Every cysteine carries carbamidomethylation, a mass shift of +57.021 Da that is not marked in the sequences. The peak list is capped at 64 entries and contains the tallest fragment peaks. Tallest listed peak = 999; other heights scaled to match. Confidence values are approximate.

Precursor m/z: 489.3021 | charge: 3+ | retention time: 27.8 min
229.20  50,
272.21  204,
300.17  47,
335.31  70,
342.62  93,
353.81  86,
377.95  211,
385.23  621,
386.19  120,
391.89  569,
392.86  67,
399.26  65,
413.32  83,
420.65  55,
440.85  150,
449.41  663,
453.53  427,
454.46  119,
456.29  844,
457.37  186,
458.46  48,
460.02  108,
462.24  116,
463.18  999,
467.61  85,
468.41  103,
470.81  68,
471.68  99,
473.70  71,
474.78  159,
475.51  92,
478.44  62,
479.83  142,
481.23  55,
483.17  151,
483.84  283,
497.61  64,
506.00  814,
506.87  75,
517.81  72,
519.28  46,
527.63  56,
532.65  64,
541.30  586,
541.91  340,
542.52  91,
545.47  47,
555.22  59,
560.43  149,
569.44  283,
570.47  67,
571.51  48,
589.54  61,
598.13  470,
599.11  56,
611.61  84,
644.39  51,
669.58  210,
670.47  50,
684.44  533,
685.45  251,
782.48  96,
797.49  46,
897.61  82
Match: KKPLMAIDLALPR
P(correct): 0.99
Alternative assignments: none in contention
Chemical formula: C67H120N18O16S
Mass error: -0.4 ppm
Backbone bonds with an ion: 6 of 12
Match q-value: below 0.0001
Protein match: Glutamyl-tRNA reductase (hemA, A0ABT5UPQ9)
Location: 264-276
Annotation:
- 229.20: a2
- 272.21: y2
- 335.31: b6 2+
- 342.62: y6 2+
- 385.23: y3
- 386.19: y3 iso1
- 391.89: b7 2+
- 449.41: b8 2+
- 456.29: y4
- 457.37: y4 iso1
- 506.00: b9 2+
- 541.30: b10 2+
- 569.44: y5
- 570.47: y5 iso1
- 598.13: b11 2+
- 669.58: y12 2+ or b6
- 684.44: y6
- 685.45: y6 iso1
- 782.48: b7
- 797.49: y7
- 897.61: b8

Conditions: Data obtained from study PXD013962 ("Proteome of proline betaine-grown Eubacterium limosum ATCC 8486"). The sample was sourced from Eubacterium limosum. Sample conditions: strain: ATCC 8486; material: cells; medium: defined medium with 50 mM proline betaine; treatment: growth substrate proline betaine. Enzyme used for proteolysis: trypsin. Mass spectrometer: Orbitrap Fusion. Fragment tolerance: 0.5 m/z.